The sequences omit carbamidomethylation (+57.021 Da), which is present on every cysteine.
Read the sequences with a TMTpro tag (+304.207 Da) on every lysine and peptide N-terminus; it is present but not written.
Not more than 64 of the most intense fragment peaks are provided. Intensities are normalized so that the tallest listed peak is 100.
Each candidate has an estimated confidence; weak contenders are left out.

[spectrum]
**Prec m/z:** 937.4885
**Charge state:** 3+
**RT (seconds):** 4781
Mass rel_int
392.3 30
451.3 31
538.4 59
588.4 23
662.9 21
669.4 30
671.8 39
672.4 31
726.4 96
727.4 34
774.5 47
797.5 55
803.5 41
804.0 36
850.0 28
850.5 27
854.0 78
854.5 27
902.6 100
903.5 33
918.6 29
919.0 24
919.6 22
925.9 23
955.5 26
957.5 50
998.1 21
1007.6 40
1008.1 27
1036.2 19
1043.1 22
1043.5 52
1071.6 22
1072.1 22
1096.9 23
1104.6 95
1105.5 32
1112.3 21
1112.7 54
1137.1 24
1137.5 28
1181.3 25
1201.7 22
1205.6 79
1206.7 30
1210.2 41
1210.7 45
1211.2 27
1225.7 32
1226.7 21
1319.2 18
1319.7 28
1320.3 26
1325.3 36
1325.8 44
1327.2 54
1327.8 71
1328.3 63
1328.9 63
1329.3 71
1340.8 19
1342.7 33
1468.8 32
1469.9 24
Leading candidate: SPVGEQPILNEHTFCAGMSK
Confidence: 99%
Competing matches: -
Molecular formula: C110[13C]14H198N28[15N]4O37S2; Calculated monoisotopic mass: 2809.4388 Da; Error: +1.7 ppm; Bonds covered: 15 of 19; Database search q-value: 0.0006; Measured neutral mass: 2809.444 Da; Order not fixed by the main ion series: P2-V3, G4-E5, P7-I8, N10-E11
Peak annotations: 902.6 -> b(6), 726.4 -> y(4), 1104.6 -> y(7), 1205.6 -> y(8), 854.0 -> b(13)(2+), 538.4 -> y(2), 797.5 -> y(5), 1112.7 -> b(8), 1043.5 -> b(16)(2+), 957.5 -> y(6), 774.5 -> b(5), 803.5 -> b(12)(2+), 1210.2 -> y(19)(2+), 1007.6 -> b(15)(2+), 727.4 -> y(4) 13C, 1342.7 -> y(9), 903.5 -> b(6) 13C, 1468.8 -> b(11), 1225.7 -> b(9), 1105.5 -> y(7) 13C, 451.3 -> y(1), 669.4 -> y(3), 392.3 -> b(1), 1206.7 -> y(8) 13C, 918.6 -> b(14)-H2O(2+), 1137.5 -> b(18)(2+), 850.0 -> y(12)(2+), 955.5 -> y(14)(2+), 1469.9 -> b(11) 13C, 588.4 -> b(3), 1071.6 -> b(17)(2+), 1226.7 -> b(9) 13C, 1112.3 -> y(17)(2+)

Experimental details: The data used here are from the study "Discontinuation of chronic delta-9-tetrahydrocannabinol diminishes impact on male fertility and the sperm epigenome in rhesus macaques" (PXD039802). The sample originates from Macaca mulatta. Protein digestion was performed with trypsin. The instrument was Orbitrap Fusion. Fragment m/z values are accurate only to about 0.5.